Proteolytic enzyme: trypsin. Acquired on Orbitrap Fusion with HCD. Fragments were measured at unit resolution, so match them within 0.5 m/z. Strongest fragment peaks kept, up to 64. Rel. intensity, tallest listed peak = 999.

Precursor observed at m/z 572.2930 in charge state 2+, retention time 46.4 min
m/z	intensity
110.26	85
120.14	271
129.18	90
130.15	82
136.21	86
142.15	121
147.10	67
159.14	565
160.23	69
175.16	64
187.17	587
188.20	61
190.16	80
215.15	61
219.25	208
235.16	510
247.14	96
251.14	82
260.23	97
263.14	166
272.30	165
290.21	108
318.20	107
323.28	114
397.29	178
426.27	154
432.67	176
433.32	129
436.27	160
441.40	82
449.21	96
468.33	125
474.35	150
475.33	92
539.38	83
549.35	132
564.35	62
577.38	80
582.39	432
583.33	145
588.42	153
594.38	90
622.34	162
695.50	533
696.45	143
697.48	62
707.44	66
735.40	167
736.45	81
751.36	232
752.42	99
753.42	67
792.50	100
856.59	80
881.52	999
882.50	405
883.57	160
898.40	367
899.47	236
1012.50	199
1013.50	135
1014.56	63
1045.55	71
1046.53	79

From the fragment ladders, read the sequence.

The precursor appears at m/z 572.2930 with charge 2+; its neutral mass is 1142.571 Da.

y ions read from the C-terminal end; the starting point is water plus a proton (19.018):
y1 147.10: +128.08 = K/Q
y2 260.23: +113.13 = L/I
y3 397.29: +137.06 = H
y4 468.33: +71.04 = A
y5 582.39: +114.06 = N
y6 695.50: +113.11 = L/I
y7 881.52: +186.02 = W
y8 1012.50: +130.98 = M
The gap from the last y ion to the whole peptide (MH+) is 131.08, which corresponds to M

From the N-terminus, the b series, with one proton (1.007) as its origin:
b2 263.14: +262.13 = possibly D + F, or D + M(+15.99), or M + M, or V + Y
b3 449.21: +186.07 = W

Result: MMWINAHLK, 1142.573 Da (calculated). The mass differences alone cannot distinguish L from I or K from Q.

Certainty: 0.99
Peaks accounted for:
147.10,y1+
260.23,y2+
397.29,y3+
468.33,y4+
582.39,y5+
695.50,y6+
881.52,y7+
441.40,y7++
1012.50,y8+
263.14,b2+
449.21,b3+
129.18,y1-H2O+
235.16,a2+
159.14,immonium W
583.33,y5+ isotope
696.45,y6+ isotope
882.50,y7+ isotope
1013.50,y8+ isotope